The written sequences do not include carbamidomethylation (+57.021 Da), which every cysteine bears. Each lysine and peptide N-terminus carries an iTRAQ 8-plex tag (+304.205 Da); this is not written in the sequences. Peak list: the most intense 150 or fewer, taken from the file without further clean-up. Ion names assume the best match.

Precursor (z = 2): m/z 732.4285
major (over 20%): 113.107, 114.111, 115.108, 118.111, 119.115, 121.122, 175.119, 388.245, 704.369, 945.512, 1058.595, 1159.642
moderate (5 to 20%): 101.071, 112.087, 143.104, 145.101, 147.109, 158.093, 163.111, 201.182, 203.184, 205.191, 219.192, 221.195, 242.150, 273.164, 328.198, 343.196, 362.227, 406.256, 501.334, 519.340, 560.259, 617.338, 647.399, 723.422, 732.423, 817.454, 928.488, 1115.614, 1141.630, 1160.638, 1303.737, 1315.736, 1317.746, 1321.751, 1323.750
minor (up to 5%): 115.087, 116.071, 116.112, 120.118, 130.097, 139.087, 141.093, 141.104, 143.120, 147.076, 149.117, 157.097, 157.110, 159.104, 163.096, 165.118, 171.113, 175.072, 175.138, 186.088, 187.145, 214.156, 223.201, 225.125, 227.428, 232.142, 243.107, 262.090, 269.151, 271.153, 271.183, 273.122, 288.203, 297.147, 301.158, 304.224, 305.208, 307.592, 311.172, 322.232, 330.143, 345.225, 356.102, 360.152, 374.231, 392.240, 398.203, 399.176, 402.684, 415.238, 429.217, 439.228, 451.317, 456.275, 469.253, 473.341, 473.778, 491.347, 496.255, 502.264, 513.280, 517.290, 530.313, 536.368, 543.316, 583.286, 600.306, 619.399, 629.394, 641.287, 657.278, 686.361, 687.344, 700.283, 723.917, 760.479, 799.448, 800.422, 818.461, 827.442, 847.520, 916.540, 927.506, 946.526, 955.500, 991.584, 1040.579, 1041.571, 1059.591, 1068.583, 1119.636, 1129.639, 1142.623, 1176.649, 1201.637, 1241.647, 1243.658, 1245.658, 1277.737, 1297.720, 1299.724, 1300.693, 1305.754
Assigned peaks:
- y1, 175.119
- y2, 288.203
- y3, 345.225
- y6, 617.338
- y7, 704.369
- y8, 817.454
- y9, 945.512
- y10, 1058.595
- b1, 406.256
- b2, 519.340
- b3, 647.399
- b4, 760.479
- b5, 847.520
- b7, 991.584
- b8, 1119.636
- b9, 1176.649
- y1-H2O, 157.110
- y1-NH3, 158.093
- y3-NH3, 328.198
- y5-NH3, 513.280
- y6-NH3, 600.306
- y7-H2O, 686.361
- y7-NH3, 687.344
- y8-H2O, 799.448
- y8-NH3, 800.422
- y9-H2O, 927.506
- y9-NH3, 928.488
- y10-H2O, 1040.579
- b2-H2O, 501.334
- b3-H2O, 629.394
- b6-H2O, 916.540
- b9-NH3, 1159.642
- a2, 491.347
- precursor-H2O^2, 723.422
- precursor^2, 732.423
- internal GL-CO, 143.120
- internal SS-CO, 147.076
- internal GL, 171.113
- internal SS, 175.072
- internal GQ, 186.088
- internal IQ-CO, 214.156
- internal IQ, 242.150
- internal GQG, 243.107
- internal SGQ, 273.122
- internal SGQG, 330.143
- internal SSGQ, 360.152
- imm(Q), 101.071
- imm(R-NH3), 112.087
- reporter, 113.107
- reporter, 114.111
- reporter, 115.108
- reporter, 116.112
- reporter, 118.111
- reporter, 119.115
- reporter, 120.118
- reporter, 121.122
- precursor-H2O^2 iso1, 723.917
- y8 iso1, 818.461
- y10 iso1, 1059.591
- b9-NH3 iso1, 1160.638
Best match: TIQISSGQGLR 0.99
Modified residues: only the fixed ones
Theoretical neutral mass: 1462.8410 Da
Error: +1.0 ppm
Share of listed intensity explained: 70%
Backbone bonds with an ion: 9 of 10
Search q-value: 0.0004
Protein: Synaptopodin-2 (SYNPO2, A0A452FLZ7)
Observed mass: 1462.842 Da

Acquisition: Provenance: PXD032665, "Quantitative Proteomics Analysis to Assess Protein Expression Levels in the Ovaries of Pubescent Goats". Species of origin: Capra hircus. Experimental condition: strain: Anhui white goat; material: ovary; itraq mix: prepubertal and pubertal ovaries. Digestion: trypsin. Instrument: Q Exactive HF.